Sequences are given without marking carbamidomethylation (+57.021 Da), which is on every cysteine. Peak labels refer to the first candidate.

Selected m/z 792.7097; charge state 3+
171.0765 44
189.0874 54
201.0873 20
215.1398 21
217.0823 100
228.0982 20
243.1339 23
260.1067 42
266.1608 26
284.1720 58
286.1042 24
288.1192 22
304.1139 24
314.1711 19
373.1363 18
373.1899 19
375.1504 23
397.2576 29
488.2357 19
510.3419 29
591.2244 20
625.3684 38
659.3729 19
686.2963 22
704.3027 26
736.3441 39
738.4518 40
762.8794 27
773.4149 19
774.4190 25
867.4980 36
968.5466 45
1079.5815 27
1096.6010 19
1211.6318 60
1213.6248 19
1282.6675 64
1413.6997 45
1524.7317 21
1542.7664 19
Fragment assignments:
y2 284.1720
y3 397.2576
y4 510.3419
y5 625.3684
y6 738.4518
y7 867.4980
y8 968.5466
y9 1096.6010
y10 1211.6318
y11 1282.6675
y12 1413.6997
b2 217.0823
b3 304.1139
b6 591.2244
b7 704.3027
y2-H2O 266.1608
y9-NH3 1079.5815
y13-NH3 1524.7317
y13-NH3 2+ 762.8794
b3-H2O 286.1042
b4-H2O 373.1363
b7-H2O 686.2963
a2 189.0874
int. AE 201.0873
int. EL-CO 215.1398
int. EL 243.1339
int. MQ 260.1067
int. SAE 288.1192
int. AEL 314.1711
int. LMQ 373.1899
int. SSAE 375.1504
First choice: TDSSAELMQMADQTEIDLLHK
Chance of being right: 99%
Formula: C98H162N26O38S2 | Monoisotopic mass: 2375.0985 Da | Matched intensity: 82% | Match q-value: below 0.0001 | Observed mass: 2375.107 Da | Order taken from the database: T1-D2, S4-E6, M8-Q9, H20-K21

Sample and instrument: Digest: trypsin. Acquired with HCD fragmentation.